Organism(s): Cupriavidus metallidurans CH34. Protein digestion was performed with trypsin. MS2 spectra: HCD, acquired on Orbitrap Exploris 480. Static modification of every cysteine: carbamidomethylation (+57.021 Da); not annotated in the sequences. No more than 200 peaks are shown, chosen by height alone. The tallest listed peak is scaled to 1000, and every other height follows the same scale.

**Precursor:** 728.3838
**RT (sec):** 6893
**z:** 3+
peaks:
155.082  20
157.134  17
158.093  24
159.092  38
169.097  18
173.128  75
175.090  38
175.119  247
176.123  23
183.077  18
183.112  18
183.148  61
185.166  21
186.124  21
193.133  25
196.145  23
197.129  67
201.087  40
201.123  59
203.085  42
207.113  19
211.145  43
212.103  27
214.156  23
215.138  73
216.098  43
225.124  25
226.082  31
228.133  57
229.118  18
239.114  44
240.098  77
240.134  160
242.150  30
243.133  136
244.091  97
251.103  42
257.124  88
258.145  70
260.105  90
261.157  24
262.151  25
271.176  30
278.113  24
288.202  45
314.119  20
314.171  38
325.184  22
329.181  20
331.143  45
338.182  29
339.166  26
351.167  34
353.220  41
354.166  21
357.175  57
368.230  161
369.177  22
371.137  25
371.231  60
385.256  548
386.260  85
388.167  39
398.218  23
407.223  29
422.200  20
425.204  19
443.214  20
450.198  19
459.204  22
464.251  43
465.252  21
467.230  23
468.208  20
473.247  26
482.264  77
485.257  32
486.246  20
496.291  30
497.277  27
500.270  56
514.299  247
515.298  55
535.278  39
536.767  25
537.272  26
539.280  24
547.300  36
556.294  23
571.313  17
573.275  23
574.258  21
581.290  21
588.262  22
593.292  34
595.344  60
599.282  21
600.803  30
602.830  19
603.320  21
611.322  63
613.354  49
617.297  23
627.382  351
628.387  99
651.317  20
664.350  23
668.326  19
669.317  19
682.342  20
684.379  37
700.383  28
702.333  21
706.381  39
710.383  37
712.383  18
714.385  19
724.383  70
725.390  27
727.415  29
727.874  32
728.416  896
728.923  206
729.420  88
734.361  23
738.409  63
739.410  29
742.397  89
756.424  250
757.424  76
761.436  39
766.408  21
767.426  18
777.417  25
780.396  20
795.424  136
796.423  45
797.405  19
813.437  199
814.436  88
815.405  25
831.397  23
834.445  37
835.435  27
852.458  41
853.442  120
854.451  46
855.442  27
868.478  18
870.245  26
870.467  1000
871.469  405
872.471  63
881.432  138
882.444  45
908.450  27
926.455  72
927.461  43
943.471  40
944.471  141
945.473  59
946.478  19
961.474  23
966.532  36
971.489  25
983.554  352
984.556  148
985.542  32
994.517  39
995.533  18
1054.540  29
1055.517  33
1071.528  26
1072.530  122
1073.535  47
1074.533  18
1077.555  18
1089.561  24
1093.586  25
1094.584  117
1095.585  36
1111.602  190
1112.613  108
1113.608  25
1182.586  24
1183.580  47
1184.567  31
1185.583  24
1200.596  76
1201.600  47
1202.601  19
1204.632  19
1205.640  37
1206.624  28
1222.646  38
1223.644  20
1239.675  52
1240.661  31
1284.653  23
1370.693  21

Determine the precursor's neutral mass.
Neutral mass: 2182.130 Da; formula: (m/z − 1.00728) × 3.

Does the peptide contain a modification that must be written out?
No, none to report.

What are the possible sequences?
EKLELEAMQQINELEPIR (confident, 99%)

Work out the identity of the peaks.
y1-NH3 (158.09), AM-CO internal (175.09), y1 (175.12), y1 13C (176.12), EA-H2O internal (183.08), PI-CO internal (183.15), y3(2+) (193.13), EA internal (201.09), AM internal (203.09), PI internal (211.15), QI-CO internal (214.16), LE-CO internal (215.14), NE-CO internal (216.10), LE-H2O internal (225.12), NE-H2O internal (226.08), IN internal (228.13), b2-H2O (240.13), QI internal (242.15), LE internal (243.13), NE internal (244.09), QQ internal (257.12), b2 (258.15), MQ internal (260.11), y2-NH3 (271.18), y2 (288.20), LEA internal (314.17), AMQ internal (331.14), INE-H2O internal (339.17), b3-H2O (353.22), INE internal (357.18), y3-NH3 (368.23), b3 (371.23), y3 (385.26), y3 13C (386.26), MQQ internal (388.17), b7-H2O(2+) (398.22), b7(2+) (407.22), ELEA internal (443.21), AMQQ internal (459.20), b4-H2O (482.26), LELE internal (485.26), y4-H2O (496.29), y4-NH3 (497.28), b4 (500.27), y4 (514.30), y4 13C (515.30), b9(2+) (536.77), b9(2+) 13C (537.27), y9-H2O(2+) (547.30), b5-H2O (595.34), b10(2+) (600.80), y10-H2O(2+) (611.32), b5 (613.35), y5 (627.38), y5 13C (628.39), y12-H2O(2+) (712.38), b6-H2O (724.38), b6-H2O 13C (725.39), y6-H2O (738.41), y6-H2O 13C (739.41), b6 (742.40), y6 (756.42), y6 13C (757.42), b7-H2O (795.42), b7-H2O 13C (796.42), b7 (813.44), b7 13C (814.44), b14(2+) (835.44), y7-H2O (852.46), y7-NH3 (853.44), y7-NH3 13C (854.45), y7 (870.47), y7 13C (871.47), y7 13C2 (872.47), b8-H2O (926.46), b8-H2O 13C (927.46), b8 (944.47), b8 13C (945.47), b8 13C2 (946.48), y8-NH3 (966.53), y8 (983.55), y8 13C (984.56), b9-H2O (1054.54), b9-NH3 (1055.52), b9 (1072.53), b9 13C (1073.54), b9 13C2 (1074.53), y9-H2O (1093.59), y9-NH3 (1094.58), y9-NH3 13C (1095.59), y9 (1111.60), y9 13C (1112.61), y9 13C2 (1113.61), b10-H2O (1182.59), b10-NH3 (1183.58), b10 (1200.60), b10 13C (1201.60), b10 13C2 (1202.60), y10-NH3 (1222.65), y10-NH3 13C (1223.64), y10 (1239.68), y11 (1370.69)

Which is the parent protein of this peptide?
Pili assembly protein PilQ (pilQ, Q1LI86), residues 357 to 374.